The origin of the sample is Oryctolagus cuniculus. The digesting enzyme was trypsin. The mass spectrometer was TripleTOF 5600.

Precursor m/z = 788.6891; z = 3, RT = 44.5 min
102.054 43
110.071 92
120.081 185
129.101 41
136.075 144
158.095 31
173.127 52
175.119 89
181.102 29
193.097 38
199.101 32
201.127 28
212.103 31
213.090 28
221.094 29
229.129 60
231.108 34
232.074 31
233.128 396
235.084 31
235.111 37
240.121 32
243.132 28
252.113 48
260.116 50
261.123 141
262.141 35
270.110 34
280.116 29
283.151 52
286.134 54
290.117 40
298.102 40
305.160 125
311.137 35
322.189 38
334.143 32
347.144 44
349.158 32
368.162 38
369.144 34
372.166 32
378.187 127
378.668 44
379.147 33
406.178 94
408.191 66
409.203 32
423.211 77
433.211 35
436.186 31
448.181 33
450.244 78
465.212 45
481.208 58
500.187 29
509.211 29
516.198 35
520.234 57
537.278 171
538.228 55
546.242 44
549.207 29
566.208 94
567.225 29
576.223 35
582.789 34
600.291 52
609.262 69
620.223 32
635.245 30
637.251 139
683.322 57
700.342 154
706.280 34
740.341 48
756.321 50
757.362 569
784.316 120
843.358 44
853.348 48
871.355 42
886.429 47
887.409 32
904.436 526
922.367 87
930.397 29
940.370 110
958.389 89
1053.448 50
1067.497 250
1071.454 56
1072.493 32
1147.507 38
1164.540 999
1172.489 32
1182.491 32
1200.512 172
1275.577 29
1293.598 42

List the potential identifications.
GPNHC[+57.0215]AFSSLEPYFGYSGAFR - secure

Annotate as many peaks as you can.
175.119 (y_1+) | 322.189 (y_2+) | 450.244 (y_4+) | 537.278 (y_5+) | 700.342 (y_6+) | 757.362 (y_7+) | 904.436 (y_8+) | 1067.497 (y_9+) | 1164.540 (y_10+) | 1293.598 (y_11+) | 406.178 (b_4+) | 566.208 (b_5+) | 637.251 (b_6+) | 784.316 (b_7+) | 871.355 (b_8+) | 436.186 (b_8++) | 958.389 (b_9+) | 1071.454 (b_10+) | 1200.512 (b_11+) | 158.095 (y_1-NH3+) | 305.160 (y_2-NH3+) | 433.211 (y_4-NH3+) | 683.322 (y_6-NH3+) | 740.341 (y_7-NH3+) | 886.429 (y_8-H2O+) | 887.409 (y_8-NH3+) | 1147.507 (y_10-NH3+) | 1275.577 (y_11-H2O+) | 620.223 (b_6-NH3+) | 853.348 (b_8-H2O+) | 940.370 (b_9-H2O+) | 1053.448 (b_10-H2O+) | 1182.491 (b_11-H2O+) | 378.187 (a_4+) | 756.321 (a_7+) | 843.358 (a_8+) | 193.097 (internal-GY-CO) | 212.103 (internal-PN) | 221.094 (internal-GY) | 232.074 (internal-C[+57.0215]A) | 233.128 (internal-PY-CO) | 243.132 (internal-LE) | 261.123 (internal-PY) | 311.137 (internal-YF) | 368.162 (internal-YFG) | 408.191 (internal-PYF) | 465.212 (internal-PYFG) | 102.054 (imm E) | 110.071 (imm H) | 120.081 (imm F) | 136.075 (imm Y)

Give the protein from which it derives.
Lactotransferrin (LTF, G1TFW8), residues 196 to 216.

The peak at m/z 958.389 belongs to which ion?
m/z 958.389 is due to b_9+, that is, the first 9 residues (GPNHCAFSS), charge 1+.

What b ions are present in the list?
b4, b5, b6, b7, b8, b9, b10 and b11.

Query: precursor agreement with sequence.
Expected m/z 788.6883; deviation +1.1 ppm.